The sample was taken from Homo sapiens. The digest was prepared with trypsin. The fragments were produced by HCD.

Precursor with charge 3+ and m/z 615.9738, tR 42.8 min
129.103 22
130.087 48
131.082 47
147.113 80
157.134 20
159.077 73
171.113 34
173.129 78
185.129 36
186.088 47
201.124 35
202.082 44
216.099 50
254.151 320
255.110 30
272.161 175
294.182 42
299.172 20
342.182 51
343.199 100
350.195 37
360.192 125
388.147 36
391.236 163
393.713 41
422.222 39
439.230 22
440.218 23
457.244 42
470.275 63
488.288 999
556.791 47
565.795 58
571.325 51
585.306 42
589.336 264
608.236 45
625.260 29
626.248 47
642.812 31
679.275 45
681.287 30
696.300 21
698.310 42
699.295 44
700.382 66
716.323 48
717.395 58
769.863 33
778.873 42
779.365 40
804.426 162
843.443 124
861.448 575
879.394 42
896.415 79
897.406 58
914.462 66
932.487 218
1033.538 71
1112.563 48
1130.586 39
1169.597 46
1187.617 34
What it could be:
1) ASIANSDGPTAGSQTPPFK | 99%
Chemical formula: C79H124N22O29; Error: +4.9 ppm; Intensity explained: 88%; Protein: Phosphatase and actin regulator 2 (PHACTR2, O75167); Position in protein: 11-29; Taxon: Homo sapiens
Assigned peaks: {"y1-H2O": 129.103, "y1-NH3": 130.087, "a2": 131.082, "y1": 147.113, "int(IA-CO)": 157.134, "b2": 159.077, "int(SI-CO)": 173.129, "int(IA)": 185.129, "int(AN)": 186.088, "int(SI)": 201.124, "int(NS)": 202.082, "int(SQ)": 216.099, "b3-H2O": 254.151, "b3": 272.161, "y2": 294.182, "int(IAN)": 299.172, "int(PPF)": 342.182, "b4": 343.199, "y6-H2O 2+": 350.195, "int(ANSD)": 388.147, "y3": 391.236, "y7-H2O 2+": 393.713, "y8-H2O 2+": 422.222, "b5-H2O": 439.230, "b5-NH3": 440.218, "b5": 457.244, "y4-H2O": 470.275, "y4": 488.288, "y11-H2O 2+": 556.791, "y11 2+": 565.795, "y5-H2O": 571.325, "y12-H2O 2+": 585.306, "y5": 589.336, "y13-H2O 2+": 642.812, "b8-H2O": 698.310, "b8-NH3": 699.295, "b8": 716.323, "y6": 717.395, "y16-H2O 2+": 778.873, "y16-NH3 2+": 779.365, "y7": 804.426, "y8-H2O": 843.443, "y8": 861.448, "b10-H2O": 896.415, "b10-NH3": 897.406, "y9": 932.487, "y10": 1033.538, "y11": 1130.586, "y12-H2O": 1169.597, "y12": 1187.617}